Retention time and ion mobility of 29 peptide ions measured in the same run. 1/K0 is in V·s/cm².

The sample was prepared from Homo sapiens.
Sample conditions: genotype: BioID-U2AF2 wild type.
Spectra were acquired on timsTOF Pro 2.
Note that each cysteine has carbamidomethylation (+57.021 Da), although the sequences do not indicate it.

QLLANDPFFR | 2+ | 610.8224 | 76.2 min | 0.945
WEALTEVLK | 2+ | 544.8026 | 72.9 min | 0.899
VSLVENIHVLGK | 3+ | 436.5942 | 64.0 min | 0.783
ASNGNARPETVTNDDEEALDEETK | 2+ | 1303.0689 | 47.8 min | 1.313
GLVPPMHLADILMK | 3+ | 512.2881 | 88.1 min | 0.787
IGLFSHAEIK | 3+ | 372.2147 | 53.8 min | 0.757
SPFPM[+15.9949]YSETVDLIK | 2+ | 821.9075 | 77.6 min | 1.087
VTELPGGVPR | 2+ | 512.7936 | 55.5 min | 0.866
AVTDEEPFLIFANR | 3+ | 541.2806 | 86.9 min | 0.852
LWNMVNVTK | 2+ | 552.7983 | 59.1 min | 0.921
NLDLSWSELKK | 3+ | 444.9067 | 63.2 min | 0.781
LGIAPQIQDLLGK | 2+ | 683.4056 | 86.6 min | 0.997
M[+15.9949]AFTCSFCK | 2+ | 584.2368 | 44.8 min | 0.918
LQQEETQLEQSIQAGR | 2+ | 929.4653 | 56.7 min | 1.138
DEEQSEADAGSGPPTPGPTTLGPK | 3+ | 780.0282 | 55.8 min | 0.937
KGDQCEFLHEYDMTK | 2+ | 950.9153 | 50.3 min | 1.138
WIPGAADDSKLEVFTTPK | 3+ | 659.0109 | 73.2 min | 0.960
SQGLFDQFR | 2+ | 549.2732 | 63.3 min | 0.905
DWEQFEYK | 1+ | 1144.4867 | 61.6 min | 1.421
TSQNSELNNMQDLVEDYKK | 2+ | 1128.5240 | 65.7 min | 1.230
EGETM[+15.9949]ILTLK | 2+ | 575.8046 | 57.5 min | 0.942
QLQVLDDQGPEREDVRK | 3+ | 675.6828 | 42.4 min | 0.939
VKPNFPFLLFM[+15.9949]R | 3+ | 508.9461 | 85.5 min | 0.786
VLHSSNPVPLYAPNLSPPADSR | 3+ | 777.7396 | 67.3 min | 0.955
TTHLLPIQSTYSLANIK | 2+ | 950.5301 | 74.2 min | 1.176
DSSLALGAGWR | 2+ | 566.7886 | 64.1 min | 0.920
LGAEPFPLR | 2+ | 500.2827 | 61.6 min | 0.833
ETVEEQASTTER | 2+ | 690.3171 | 28.4 min | 0.947
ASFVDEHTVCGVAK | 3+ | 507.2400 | 46.9 min | 0.850